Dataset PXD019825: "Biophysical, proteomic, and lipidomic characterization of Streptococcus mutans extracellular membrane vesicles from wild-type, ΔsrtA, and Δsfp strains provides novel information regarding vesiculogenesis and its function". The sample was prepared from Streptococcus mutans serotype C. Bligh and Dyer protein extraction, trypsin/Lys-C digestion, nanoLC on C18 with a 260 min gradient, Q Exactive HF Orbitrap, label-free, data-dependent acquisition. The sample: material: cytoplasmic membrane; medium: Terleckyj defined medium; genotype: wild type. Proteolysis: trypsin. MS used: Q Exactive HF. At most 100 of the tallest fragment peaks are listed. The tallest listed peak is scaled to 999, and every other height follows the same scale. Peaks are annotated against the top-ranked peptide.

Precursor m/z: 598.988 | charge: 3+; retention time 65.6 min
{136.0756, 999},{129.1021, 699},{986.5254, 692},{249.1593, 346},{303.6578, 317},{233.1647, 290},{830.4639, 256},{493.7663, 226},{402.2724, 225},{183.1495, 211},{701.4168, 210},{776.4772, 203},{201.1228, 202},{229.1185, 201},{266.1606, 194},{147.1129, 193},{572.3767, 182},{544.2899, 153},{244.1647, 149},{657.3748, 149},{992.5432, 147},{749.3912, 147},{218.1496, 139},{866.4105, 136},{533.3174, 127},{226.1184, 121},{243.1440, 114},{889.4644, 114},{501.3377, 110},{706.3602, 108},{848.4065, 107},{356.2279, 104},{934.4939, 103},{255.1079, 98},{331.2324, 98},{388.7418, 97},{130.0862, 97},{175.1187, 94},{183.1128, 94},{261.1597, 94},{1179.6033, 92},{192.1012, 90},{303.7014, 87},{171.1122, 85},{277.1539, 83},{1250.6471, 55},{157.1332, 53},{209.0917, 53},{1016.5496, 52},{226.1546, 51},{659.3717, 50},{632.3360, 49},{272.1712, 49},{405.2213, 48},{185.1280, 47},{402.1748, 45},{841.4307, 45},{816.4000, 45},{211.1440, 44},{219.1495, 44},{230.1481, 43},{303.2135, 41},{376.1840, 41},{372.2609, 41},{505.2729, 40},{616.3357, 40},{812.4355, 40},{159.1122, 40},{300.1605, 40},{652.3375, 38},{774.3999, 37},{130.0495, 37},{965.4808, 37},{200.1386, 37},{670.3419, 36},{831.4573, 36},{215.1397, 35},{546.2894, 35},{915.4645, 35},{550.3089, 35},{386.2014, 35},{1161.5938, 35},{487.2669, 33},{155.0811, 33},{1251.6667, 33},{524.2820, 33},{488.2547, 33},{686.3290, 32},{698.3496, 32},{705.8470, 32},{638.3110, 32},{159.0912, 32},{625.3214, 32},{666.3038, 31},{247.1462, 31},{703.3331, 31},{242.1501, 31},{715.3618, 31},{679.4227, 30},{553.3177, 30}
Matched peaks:
129.1021 → y1-H2O
130.0862 → y1-NH3
136.0756 → imm Y
147.1129 → y1
200.1386 → y2-H2O
201.1228 → a2
218.1496 → y2
229.1185 → b2
242.1501 → internal-AVA
300.1605 → b6-NH3 2+
331.2324 → y3
402.2724 → y4
501.3377 → y5
572.3767 → y6
616.3357 → b6
701.4168 → y7
812.4355 → y8-H2O
816.4000 → b16-NH3 2+
830.4639 → y8
841.4307 → y16 2+
848.4065 → b8-H2O
866.4105 → b8
965.4808 → b9
1016.5496 → y10
1161.5938 → y11-H2O
1179.6033 → y11
1250.6471 → y12
Interpretation: IDSTKAYSVEEAVALAK
Estimated confidence: high, 99%
Theoretical neutral mass: 1793.9411 Da
Intensity explained: 40%
Protein's organism: Streptococcus mutans
Probably co-isolated: NKIMGIYTTDKEQIVFIDTPGIHKPK/5 at m/z 598.13, with b2 243.1440, y2 244.1647, b3 356.2279, y3 372.2609, b4 487.2669, b5 544.2899, b6 657.3748, y6 679.4227, y7 776.4772, y9 992.5432